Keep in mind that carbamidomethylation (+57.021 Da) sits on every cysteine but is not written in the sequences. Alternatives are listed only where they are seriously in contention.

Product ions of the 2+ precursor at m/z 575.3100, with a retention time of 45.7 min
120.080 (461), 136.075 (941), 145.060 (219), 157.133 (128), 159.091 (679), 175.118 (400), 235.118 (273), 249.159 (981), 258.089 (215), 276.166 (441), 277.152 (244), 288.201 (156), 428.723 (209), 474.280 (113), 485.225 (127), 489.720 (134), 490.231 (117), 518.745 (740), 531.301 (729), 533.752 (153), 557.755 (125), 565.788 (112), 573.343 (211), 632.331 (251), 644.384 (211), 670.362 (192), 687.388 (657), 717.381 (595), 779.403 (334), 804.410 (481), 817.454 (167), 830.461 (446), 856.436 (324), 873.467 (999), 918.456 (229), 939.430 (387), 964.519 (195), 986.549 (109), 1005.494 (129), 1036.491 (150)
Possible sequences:
1. YLWNNIK(carb)R - 90%
Monoisotopic mass: 1148.6091 Da
Precursor error: -3.2 ppm
Explained intensity: 43%
Bonds covered: 5 of 7
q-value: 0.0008
Taxon: Homo sapiens
Stretches of unproven order: N5-K7
Explained peaks:
y6	873.467
a2	249.159
imm Y	136.075
imm W	159.091
y5	687.388
y1	175.118
y6-17	856.436
b2	277.152
y4	573.343
y6-17^2+	428.723
y5-17	670.362
y7	986.549

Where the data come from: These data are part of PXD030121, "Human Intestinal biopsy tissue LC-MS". Organism(s): Homo sapiens. Experimental condition: material: colon biopsy tissue; clinical group: severe ulcerative colitis; treatment: none (no infliximab history). The peptides result from digestion with trypsin. Acquired on Orbitrap Exploris 480 with HCD.